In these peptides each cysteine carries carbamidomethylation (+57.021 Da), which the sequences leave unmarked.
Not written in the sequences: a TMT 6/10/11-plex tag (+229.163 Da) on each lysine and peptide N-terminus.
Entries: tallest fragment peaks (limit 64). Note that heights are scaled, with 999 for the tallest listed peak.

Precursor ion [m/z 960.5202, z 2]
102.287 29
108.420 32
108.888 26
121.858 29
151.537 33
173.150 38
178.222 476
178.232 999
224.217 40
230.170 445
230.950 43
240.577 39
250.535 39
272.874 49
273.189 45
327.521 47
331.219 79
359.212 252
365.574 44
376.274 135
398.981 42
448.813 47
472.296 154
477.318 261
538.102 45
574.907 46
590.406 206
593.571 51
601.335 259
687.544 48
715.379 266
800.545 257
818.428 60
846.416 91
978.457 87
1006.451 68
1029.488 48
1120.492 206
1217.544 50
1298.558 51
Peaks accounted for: 230.170 = intact tag, 331.219 = a1, 359.212 = b1, 376.274 = y1, 472.296 = b2, 477.318 = y2, 590.406 = y3, 601.335 = b3, 715.379 = b4, 800.545 = y5, 818.428 = a5, 846.416 = b5, 978.457 = a6, 1006.451 = b6, 1120.492 = b7, 1217.544 = b8
Best hit: ELENMCNPIITK
How sure: almost certain
PTMs: only the fixed ones; Chemical formula: C77[13C]8H144N18[15N]2O25S2; Error: -0.2 ppm; Share of listed intensity explained: 55%; Source protein: Heat shock 70 kDa protein 1-like (Hspa1l, P55063); Location: 600-611; Species: Rattus norvegicus; Neutral mass: 1919.026 Da

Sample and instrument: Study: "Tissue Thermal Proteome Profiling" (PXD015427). The sample was obtained from Rattus norvegicus. Cleaved with trypsin. MS instrument: Q Exactive | fragmentation: HCD.